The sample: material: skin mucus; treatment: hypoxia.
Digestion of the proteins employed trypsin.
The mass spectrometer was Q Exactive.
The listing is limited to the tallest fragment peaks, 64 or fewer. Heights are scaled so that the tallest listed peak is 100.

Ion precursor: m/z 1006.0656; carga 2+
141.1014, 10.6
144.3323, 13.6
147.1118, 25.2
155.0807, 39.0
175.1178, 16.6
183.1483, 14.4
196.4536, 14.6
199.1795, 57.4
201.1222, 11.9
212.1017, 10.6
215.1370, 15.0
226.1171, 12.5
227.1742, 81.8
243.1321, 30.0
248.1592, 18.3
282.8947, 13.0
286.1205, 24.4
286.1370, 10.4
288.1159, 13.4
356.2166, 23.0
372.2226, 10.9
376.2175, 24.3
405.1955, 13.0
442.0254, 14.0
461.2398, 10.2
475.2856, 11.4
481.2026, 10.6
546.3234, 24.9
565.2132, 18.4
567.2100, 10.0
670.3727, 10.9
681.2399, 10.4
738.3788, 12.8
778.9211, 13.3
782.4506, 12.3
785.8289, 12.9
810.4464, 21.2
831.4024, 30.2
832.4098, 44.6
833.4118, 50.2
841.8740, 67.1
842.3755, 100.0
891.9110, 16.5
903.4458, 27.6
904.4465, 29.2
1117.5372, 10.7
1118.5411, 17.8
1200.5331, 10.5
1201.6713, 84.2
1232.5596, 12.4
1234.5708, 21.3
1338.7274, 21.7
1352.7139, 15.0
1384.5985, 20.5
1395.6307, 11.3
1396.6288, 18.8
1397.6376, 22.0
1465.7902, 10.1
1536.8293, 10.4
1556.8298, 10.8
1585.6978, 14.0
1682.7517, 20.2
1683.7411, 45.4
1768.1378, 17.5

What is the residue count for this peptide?
Residue count: 20.

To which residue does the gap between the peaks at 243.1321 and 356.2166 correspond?
The two peaks differ by 113.0845; this matches leucine or isoleucine (L/I), residue mass 113.0841.

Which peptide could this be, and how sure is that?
{"LELVAFHPTSSGLLAVGATK": "99%"}

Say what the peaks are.
y1 147.1118, a2 215.1370, b2 243.1321, y2 248.1592, int. PTS 286.1370, b3 356.2166, y4 376.2175, y5 475.2856, y6 546.3234, y16 2+ 778.9211, a7 782.4506, b7 810.4464, y13 1201.6713, y14 1338.7274, b13 1352.7139, b14 1465.7902, b15 1536.8293, y16 1556.8298

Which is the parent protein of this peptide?
Coronin (CORO7, A0A671Y994), residues 131 to 150.